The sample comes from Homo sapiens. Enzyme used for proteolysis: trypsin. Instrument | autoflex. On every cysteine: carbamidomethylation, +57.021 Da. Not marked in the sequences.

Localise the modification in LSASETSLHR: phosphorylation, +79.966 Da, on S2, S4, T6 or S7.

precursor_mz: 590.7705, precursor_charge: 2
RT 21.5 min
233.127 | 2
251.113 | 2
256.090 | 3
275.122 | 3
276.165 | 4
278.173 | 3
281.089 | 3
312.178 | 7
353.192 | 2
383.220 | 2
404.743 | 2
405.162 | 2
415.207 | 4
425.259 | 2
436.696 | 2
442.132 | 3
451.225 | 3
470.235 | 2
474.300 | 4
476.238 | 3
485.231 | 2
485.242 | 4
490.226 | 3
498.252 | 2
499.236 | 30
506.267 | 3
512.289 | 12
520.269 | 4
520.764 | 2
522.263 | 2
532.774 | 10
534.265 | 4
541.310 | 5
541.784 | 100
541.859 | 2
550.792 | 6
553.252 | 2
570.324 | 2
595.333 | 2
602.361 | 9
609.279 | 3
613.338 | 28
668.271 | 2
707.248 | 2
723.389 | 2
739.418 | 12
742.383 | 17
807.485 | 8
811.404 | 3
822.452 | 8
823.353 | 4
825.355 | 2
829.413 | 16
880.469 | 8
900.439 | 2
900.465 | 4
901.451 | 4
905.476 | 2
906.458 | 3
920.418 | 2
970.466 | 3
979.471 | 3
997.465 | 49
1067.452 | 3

A modification at S2 accounts for y7++ at 415.207, y7 at 829.413 and y8 at 900.465, whereas one at S4 does not. S2 fits y5 at 613.338, y6 at 742.383 and y7 at 829.413; the alternative, T6, fails to. When tested against y5 at 613.338, y6 at 742.383 and y7 at 829.413, the placement at S2 holds and the placement at S7 does not. Position of the modification: S2. Written out: LS(+79.97)ASETSLHR.

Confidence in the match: 0.99
Labelled peaks: {"541.784": "p-H3PO4++", "613.338": "y5", "742.383": "y6", "829.413": "y7", "512.289": "y4", "312.178": "y2", "900.465": "y8", "415.207": "y7++", "485.242": "y9-H3PO4++", "811.404": "y7-H2O", "281.089": "b2", "1067.452": "y9", "425.259": "y3", "405.162": "internal-SETS", "595.333": "y5-H2O"}